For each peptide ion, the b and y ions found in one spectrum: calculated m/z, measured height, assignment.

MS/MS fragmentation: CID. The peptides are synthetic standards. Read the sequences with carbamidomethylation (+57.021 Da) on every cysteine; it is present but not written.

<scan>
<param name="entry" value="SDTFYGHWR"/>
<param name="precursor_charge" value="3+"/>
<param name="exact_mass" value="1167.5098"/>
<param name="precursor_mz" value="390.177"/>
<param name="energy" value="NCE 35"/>
<mzs>175.119 181.103 203.066 278.143 304.114 359.675 361.198 433.209 451.182 483.733 497.706 498.257 541.246 555.279 614.246 671.267 718.342 808.326 865.410</mzs>
<intensities>7 1 16 1 3 13 3 14 1 100 1 1 8 1 1 1 1 1 1</intensities>
<label>"y1" "y2^2" "b2" "y4^2" "b3" "y5^2" "y2" "y6^2" "b4" "y7^2" "b8^2" "y3" "y8^2" "y4" "b5" "b6" "y5" "b7" "y6"</label>
</scan>

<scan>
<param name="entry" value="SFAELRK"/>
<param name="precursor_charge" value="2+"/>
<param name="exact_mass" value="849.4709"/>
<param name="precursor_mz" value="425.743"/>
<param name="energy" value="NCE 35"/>
<mzs>147.113 235.108 273.174 303.214 306.145 308.692 352.690 382.227 416.298 435.187 545.341 548.271 616.378 704.373 763.446</mzs>
<intensities>3 25 1 5 7 27 2 21 40 2 25 1 100 11 1</intensities>
<label>"y1" "b2" "y4^2" "y2" "b3" "y5^2" "b6^2" "y6^2" "y3" "b4" "y4" "b5" "y5" "b6" "y6"</label>
</scan>

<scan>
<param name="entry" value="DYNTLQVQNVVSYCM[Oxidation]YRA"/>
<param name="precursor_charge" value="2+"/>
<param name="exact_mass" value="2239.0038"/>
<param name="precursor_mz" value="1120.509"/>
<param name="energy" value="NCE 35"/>
<mzs>393.140 409.219 494.188 556.255 607.272 716.285 735.331 753.347 817.377 834.399 873.919 879.349 962.458 966.381 1062.996 1065.449 1076.501 1164.518 1175.569 1274.638 1278.561 1361.670 1406.619 1505.688 1524.733 1633.746 1684.764 1746.830 1831.799 1847.878 1961.921 1994.862</mzs>
<intensities>1 1 2 4 5 29 3 1 10 11 2 18 6 100 1 39 14 8 21 35 20 6 27 18 7 18 2 2 1 1 1 2</intensities>
<label>"b3" "y3" "b4" "y4" "b5" "y5" "b6" "y12^2" "y13^2" "b7" "y14^2" "y6" "b8" "y7" "y17^2" "y8" "b9" "y9" "b10" "b11" "y10" "b12" "y11" "y12" "b13" "y13" "b14" "y14" "b15" "y15" "y16" "b16"</label>
</scan>

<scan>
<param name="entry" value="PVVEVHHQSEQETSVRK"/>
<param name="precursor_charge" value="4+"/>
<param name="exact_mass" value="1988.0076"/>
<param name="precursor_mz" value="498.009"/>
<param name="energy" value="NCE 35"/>
<mzs>147.113 163.776 197.128 197.459 201.645 245.161 266.813 283.159 295.685 296.197 303.214 309.500 326.173 331.187 338.510 355.184 360.206 381.524 399.716 402.282 424.211 424.235 425.239 443.557 463.746 467.225 489.243 489.314 507.262 522.266 524.308 529.918 532.273 562.941 565.280 571.783 590.362 596.302 614.975 635.812 661.367 664.831 700.334 719.405 733.361 750.857 782.895 794.374 798.426 847.416 847.463 926.484 946.485 976.506 1013.516 1063.538 1142.559 1191.596 1328.655</mzs>
<intensities>1 1 24 24 2 4 1 1 36 36 4 1 1 6 1 1 5 8 5 12 32 32 27 58 9 22 100 100 2 1 13 1 9 4 28 31 37 16 11 36 17 31 45 14 11 1 12 1 2 13 13 1 2 1 1 1 1 1 1</intensities>
<label>"y1" "y4^3" "b2" "y5^3" "y3^2" "y4^2" "b7^3" "y7^3" "y5^2" "b3" "y2" "b8^3" "y8^3" "b6^2" "b9^3" "y9^3" "y6^2" "b10^3" "b7^2" "y3" "b11^3" "y7^2" "b4" "y11^3" "b8^2" "b12^3" "y12^3" "y4" "b9^2" "y13^3" "b5" "b14^3" "y9^2" "b15^3" "y14^3" "b10^2" "y5" "y10^2" "b16^3" "b11^2" "b6" "y11^2" "b12^2" "y6" "y12^2" "b13^2" "y13^2" "b14^2" "b7" "y14^2" "y7" "b8" "y16^2" "y8" "b9" "y9" "b10" "y10" "y11"</label>
</scan>

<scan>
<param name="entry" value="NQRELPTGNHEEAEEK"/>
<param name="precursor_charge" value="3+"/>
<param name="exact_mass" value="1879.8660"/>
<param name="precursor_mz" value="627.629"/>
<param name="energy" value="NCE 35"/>
<mzs>200.109 203.103 243.109 264.630 276.155 303.142 321.172 367.664 399.210 405.198 420.222 436.193 476.235 493.215 505.754 521.725 528.253 572.249 574.284 605.278 620.776 638.805 641.337 677.318 703.326 734.320 738.845 803.366 819.890 839.437 867.888 871.379 883.919 896.458 985.422 1010.501 1042.444 1143.491 1147.560 1240.544 1276.603 1405.646</mzs>
<intensities>1 1 3 1 13 1 1 1 1 3 1 8 11 3 3 5 12 3 13 21 11 9 20 4 21 13 10 100 1 5 33 8 1 4 1 8 3 2 1 1 1 1</intensities>
<label>"b3^2" "y3^2" "b2" "b4^2" "y2" "y5^2" "b5^2" "y6^2" "b3" "y3" "b7^2" "y7^2" "y4" "y8^2" "b9^2" "y9^2" "b4" "y10^2" "b10^2" "y5" "y11^2" "b11^2" "b5" "y12^2" "b12^2" "y6" "b13^2" "b14^2" "y14^2" "b7" "b15^2" "y7" "y15^2" "b8" "y8" "b9" "y9" "y10" "b10" "y11" "b11" "b12"</label>
</scan>

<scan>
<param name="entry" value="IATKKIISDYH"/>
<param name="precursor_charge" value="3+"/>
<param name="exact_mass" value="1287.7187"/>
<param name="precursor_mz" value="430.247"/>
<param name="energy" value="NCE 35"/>
<mzs>156.077 160.074 185.128 261.103 271.687 286.176 317.645 319.140 328.229 374.187 384.771 414.271 434.167 438.235 485.800 502.282 521.199 542.366 552.806 567.332 588.325 634.283 655.450 747.367 768.534 875.462 970.593 1003.557</mzs>
<intensities>30 1 24 2 3 4 7 48 10 5 18 12 4 5 44 11 74 12 87 22 100 18 13 7 2 7 1 1</intensities>
<label>"y1" "y2^2" "b2" "y4^2" "b5^2" "b3" "y5^2" "y2" "b6^2" "y6^2" "b7^2" "b4" "y3" "y7^2" "b9^2" "y8^2" "y4" "b5" "y9^2" "b10^2" "y10^2" "y5" "b6" "y6" "b7" "y7" "b9" "y8"</label>
</scan>

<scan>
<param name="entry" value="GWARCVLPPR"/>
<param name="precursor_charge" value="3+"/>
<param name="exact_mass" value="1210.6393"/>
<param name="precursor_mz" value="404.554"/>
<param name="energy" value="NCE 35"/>
<mzs>175.119 185.116 236.127 241.658 244.108 272.172 291.192 315.145 316.142 365.676 369.224 371.207 422.218 449.258 470.745 471.246 482.309 484.777 519.271 577.816 581.377 631.277 730.345 741.408 843.429 940.482</mzs>
<intensities>2 5 1 5 11 3 2 1 2 26 100 3 75 2 1 2 13 36 1 1 2 1 4 1 2 1</intensities>
<label>"y1" "y3^2" "b4^2" "y4^2" "b2" "y2" "y5^2" "b3" "b5^2" "b6^2" "y3" "y6^2" "b7^2" "y7^2" "b8^2" "b4" "y4" "y8^2" "b9^2" "y9^2" "y5" "b5" "b6" "y6" "b7" "b8"</label>
</scan>

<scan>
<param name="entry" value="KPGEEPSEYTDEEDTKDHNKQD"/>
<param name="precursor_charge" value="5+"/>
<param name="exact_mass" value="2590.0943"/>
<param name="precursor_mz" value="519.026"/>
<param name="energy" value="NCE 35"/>
<mzs>195.603 206.613 214.438 226.155 252.624 262.103 271.134 283.176 295.479 319.661 321.154 363.177 367.504 378.667 390.198 410.518 412.219 491.874 493.239 504.241 509.230 541.262 550.752 559.754 612.599 615.273 617.267 622.926 638.314 641.300 651.936 679.795 681.788 684.287 696.627 725.346 727.301 734.642 737.308 746.310 756.327 770.316 777.340 787.832 789.323 803.823 820.026 854.347 854.389 869.364 884.422 918.395 977.401 985.470 1017.452 1025.927 1044.438 1090.448 1100.497 1101.459 1118.500 1183.481 1232.007</mzs>
<intensities>1 1 1 10 1 7 9 2 3 8 9 24 12 3 5 37 12 18 29 12 100 53 34 3 57 37 80 48 6 9 16 33 4 23 5 9 11 5 17 1 2 1 2 9 3 2 2 7 7 4 1 2 1 1 1 1 1 1 1 1 1 1 1</intensities>
<label>"y3^2" "b4^2" "y5^3" "b2" "y4^2" "y2" "b5^2" "b3" "y7^3" "b6^2" "y5^2" "b7^2" "y9^3" "y6^2" "y3" "y10^3" "b4" "y12^3" "y8^2" "y4" "b9^2" "b5" "y9^2" "b10^2" "b16^3" "y10^2" "b11^2" "y15^3" "b6" "y5" "y16^3" "y11^2" "b12^2" "y17^3" "b18^3" "b7" "y18^3" "b19^3" "y12^2" "b13^2" "y6" "y19^3" "b20^3" "y13^2" "y20^3" "b14^2" "b21^3" "b15^2" "b8" "y14^2" "y7" "b16^2" "y16^2" "y8" "b9" "y17^2" "b18^2" "y18^2" "y9" "b19^2" "b10" "y20^2" "y21^2"</label>
</scan>

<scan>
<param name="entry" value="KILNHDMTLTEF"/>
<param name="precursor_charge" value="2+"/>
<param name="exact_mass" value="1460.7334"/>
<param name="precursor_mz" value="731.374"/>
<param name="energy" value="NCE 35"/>
<mzs>242.186 295.129 355.270 361.203 396.177 469.313 477.247 497.221 509.261 533.789 554.242 584.313 606.372 610.308 648.834 667.326 721.399 741.349 852.440 856.376 953.487 993.435 1066.571 1107.478 1167.619 1220.562 1296.662 1333.646</mzs>
<intensities>1 2 1 1 6 1 2 1 2 10 1 28 4 2 100 1 5 1 8 1 9 3 31 4 15 3 1 2</intensities>
<label>"b2" "y2" "b3" "b6^2" "y3" "b4" "b8^2" "y8^2" "y4" "b9^2" "y9^2" "b10^2" "b5" "y5" "b11^2" "y11^2" "b6" "y6" "b7" "y7" "b8" "y8" "b9" "y9" "b10" "y10" "b11" "y11"</label>
</scan>

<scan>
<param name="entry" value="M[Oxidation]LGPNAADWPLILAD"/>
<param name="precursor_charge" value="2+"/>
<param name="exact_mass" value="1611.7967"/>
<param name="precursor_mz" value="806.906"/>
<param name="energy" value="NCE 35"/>
<mzs>261.127 318.148 318.166 415.201 431.250 529.244 544.334 600.281 641.387 671.318 786.345 827.466 942.493 972.424 1013.530 1069.477 1084.567 1182.561 1295.645 1295.663 1352.684 1408.729 1465.769</mzs>
<intensities>1 26 26 1 9 3 2 10 67 21 20 17 8 71 10 2 4 30 100 100 1 8 1</intensities>
<label>"b2" "b3" "y3" "b4" "y4" "b5" "y5" "b6" "y6" "b7" "b8" "y7" "y8" "b9" "y9" "b10" "y10" "b11" "b12" "y12" "y13" "b13" "y14"</label>
</scan>

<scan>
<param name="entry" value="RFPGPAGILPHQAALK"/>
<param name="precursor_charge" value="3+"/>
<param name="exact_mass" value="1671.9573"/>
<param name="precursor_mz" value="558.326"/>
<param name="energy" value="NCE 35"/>
<mzs>166.121 260.197 265.668 278.156 304.177 313.674 331.234 334.198 342.185 382.724 398.727 401.230 402.271 439.266 455.269 458.251 495.808 503.795 524.319 530.330 572.325 608.364 626.341 636.354 667.389 671.873 683.362 685.401 707.391 758.935 764.441 796.446 877.525 909.531 990.609 1006.583 1047.631 1118.668 1143.642 1342.738</mzs>
<intensities>1 1 1 1 1 1 1 10 10 39 21 1 2 10 18 3 1 2 3 6 1 1 4 4 6 4 24 4 14 3 100 42 11 20 1 1 1 1 1 1</intensities>
<label>"y3^2" "y2" "y5^2" "b5^2" "b2" "b6^2" "y3" "y6^2" "b7^2" "y7^2" "b8^2" "b3" "y4" "y8^2" "b9^2" "b4" "y9^2" "b10^2" "y10^2" "y5" "b11^2" "y12^2" "b6" "b12^2" "y6" "b13^2" "b7" "y14^2" "b14^2" "y15^2" "y7" "b8" "y8" "b9" "y9" "b10" "y10" "y11" "b11" "b13"</label>
</scan>

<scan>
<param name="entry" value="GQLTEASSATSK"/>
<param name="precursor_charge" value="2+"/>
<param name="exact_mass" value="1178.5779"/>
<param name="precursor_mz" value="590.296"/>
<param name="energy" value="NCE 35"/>
<mzs>290.650 390.690 406.230 441.214 493.262 497.756 529.262 561.786 580.294 600.299 651.331 687.331 774.363 780.373 845.400 881.421 946.448 994.505 1033.480</mzs>
<intensities>1 1 10 1 27 1 17 2 40 13 65 10 5 53 8 100 7 69 2</intensities>
<label>"y6^2" "y8^2" "y4" "y9^2" "y5" "y10^2" "b5" "y11^2" "y6" "b6" "y7" "b7" "b8" "y8" "b9" "y9" "b10" "y10" "b11"</label>
</scan>

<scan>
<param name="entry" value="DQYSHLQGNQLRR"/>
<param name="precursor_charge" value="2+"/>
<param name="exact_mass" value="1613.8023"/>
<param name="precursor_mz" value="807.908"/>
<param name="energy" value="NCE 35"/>
<mzs>244.093 331.220 372.217 407.156 436.246 444.304 465.209 492.789 494.188 522.231 561.318 572.363 586.260 604.834 631.247 642.802 686.366 686.406 720.853 743.427 744.331 750.395 871.486 872.390 929.411 984.570 1043.454 1121.629 1171.513 1208.661 1284.597 1371.724 1440.698</mzs>
<intensities>1 1 1 1 1 1 1 1 1 1 2 1 1 2 2 1 3 3 2 3 4 100 1 2 1 1 1 1 1 1 1 1 5</intensities>
<label>"b2" "y2" "y6^2" "b3" "y7^2" "y3" "b8^2" "y8^2" "b4" "b9^2" "y9^2" "y4" "b10^2" "y10^2" "b5" "b11^2" "y11^2" "y5" "b12^2" "y6" "b6" "y12^2" "y7" "b7" "b8" "y8" "b9" "y9" "b10" "y10" "b11" "y11" "b12"</label>
</scan>